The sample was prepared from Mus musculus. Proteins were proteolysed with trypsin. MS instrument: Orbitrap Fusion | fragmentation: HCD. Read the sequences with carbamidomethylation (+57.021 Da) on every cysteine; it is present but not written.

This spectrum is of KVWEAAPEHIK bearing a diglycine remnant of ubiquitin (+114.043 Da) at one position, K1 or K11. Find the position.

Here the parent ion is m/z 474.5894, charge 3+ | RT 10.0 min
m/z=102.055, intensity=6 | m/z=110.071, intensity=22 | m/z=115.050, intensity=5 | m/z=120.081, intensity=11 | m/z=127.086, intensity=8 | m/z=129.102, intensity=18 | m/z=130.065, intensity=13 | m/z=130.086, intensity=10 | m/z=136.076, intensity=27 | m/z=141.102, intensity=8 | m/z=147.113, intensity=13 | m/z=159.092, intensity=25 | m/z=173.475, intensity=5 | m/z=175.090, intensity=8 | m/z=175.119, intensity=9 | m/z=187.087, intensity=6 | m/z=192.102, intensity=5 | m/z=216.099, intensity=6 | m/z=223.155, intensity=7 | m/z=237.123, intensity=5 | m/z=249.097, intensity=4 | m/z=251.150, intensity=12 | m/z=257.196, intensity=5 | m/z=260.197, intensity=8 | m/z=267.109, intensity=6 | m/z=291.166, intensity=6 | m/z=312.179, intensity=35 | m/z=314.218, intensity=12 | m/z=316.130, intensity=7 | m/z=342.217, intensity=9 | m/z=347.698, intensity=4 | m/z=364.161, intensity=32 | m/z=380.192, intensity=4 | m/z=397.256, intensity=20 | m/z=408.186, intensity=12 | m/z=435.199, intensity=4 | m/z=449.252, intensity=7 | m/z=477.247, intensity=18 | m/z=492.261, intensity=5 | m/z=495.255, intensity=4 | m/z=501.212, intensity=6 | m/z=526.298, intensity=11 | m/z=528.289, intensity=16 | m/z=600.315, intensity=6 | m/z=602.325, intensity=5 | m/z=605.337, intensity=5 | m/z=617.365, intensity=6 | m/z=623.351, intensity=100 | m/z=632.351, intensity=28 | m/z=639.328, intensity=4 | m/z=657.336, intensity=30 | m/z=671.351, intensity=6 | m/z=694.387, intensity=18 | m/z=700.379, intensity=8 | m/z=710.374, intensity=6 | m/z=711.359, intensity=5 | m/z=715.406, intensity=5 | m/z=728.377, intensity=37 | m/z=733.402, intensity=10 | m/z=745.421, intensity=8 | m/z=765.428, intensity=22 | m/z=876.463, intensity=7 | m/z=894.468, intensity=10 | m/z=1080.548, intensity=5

The peptide is K[+114.0429]VWEAAPEHIK; the site is K1. Checked against y5++ at 312.179, y5 at 623.351 and b5 at 728.377: K1 fits, no fit for K11.

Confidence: 0.99
Fragment ions: 102.055 -> immonium E; 110.071 -> immonium H; 129.102 -> y1-H2O; 130.086 -> y1-NH3; 147.113 -> y1; 159.092 -> immonium W; 223.155 -> internal HI-CO; 249.097 -> internal EH-H2O; 251.150 -> internal HI; 260.197 -> y2; 267.109 -> internal EH; 312.179 -> y5++; 314.218 -> a2; 316.130 -> internal WE; 342.217 -> b2; 347.698 -> y6++; 364.161 -> internal PEH; 380.192 -> internal EHI; 397.256 -> y3; 435.199 -> internal APEH; 477.247 -> internal PEHI; 526.298 -> y4; 528.289 -> b3; 605.337 -> y5-H2O; 623.351 -> y5; 639.328 -> b4-H2O; 657.336 -> b4; 694.387 -> y6; 700.379 -> a5; 728.377 -> b5; 765.428 -> y7; 876.463 -> y8-H2O; 894.468 -> y8; 1080.548 -> y9